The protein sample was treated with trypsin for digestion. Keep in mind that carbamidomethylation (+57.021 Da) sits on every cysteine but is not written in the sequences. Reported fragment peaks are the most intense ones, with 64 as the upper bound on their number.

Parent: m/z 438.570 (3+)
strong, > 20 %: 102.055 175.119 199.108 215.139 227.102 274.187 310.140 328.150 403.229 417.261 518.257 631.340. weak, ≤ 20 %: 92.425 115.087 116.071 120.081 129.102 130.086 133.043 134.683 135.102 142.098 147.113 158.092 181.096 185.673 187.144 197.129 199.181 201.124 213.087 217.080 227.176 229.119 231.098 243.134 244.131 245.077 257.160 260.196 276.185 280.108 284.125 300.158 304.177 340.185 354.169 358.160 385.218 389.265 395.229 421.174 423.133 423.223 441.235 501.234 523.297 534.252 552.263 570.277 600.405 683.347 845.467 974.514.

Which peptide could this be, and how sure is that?
LEPETLLDEVR 99%

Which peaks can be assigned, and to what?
{"imm E": 102.06, "y(1)-NH3": 158.09, "y(1)": 175.12, "int(EP-CO)": 199.11, "int(LL-CO)": 199.18, "int(LD-CO)": 201.12, "int(ET-H2O)": 213.09, "a(2)": 215.14, "int(DE-CO)": 217.08, "int(EP)": 227.10, "int(LL)": 227.18, "int(LD)": 229.12, "int(ET)": 231.10, "b(2)": 243.13, "int(DE)": 245.08, "y(2)-NH3": 257.16, "y(2)": 274.19, "int(PET-H2O)": 310.14, "int(PET)": 328.15, "b(3)": 340.19, "int(LDE)": 358.16, "y(3)-H2O": 385.22, "y(3)": 403.23, "int(PETL)": 441.24, "y(4)-NH3": 501.23, "y(4)": 518.26, "b(5)-H2O": 552.26, "b(5)": 570.28, "y(5)": 631.34, "y(7)": 845.47, "y(8)": 974.51}

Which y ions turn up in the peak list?
y1, y2, y3, y4, y5, y7 and y8.

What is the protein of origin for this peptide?
Aconitate hydratase B (acnB, P56418, Helicobacter pylori), residues 321 to 331.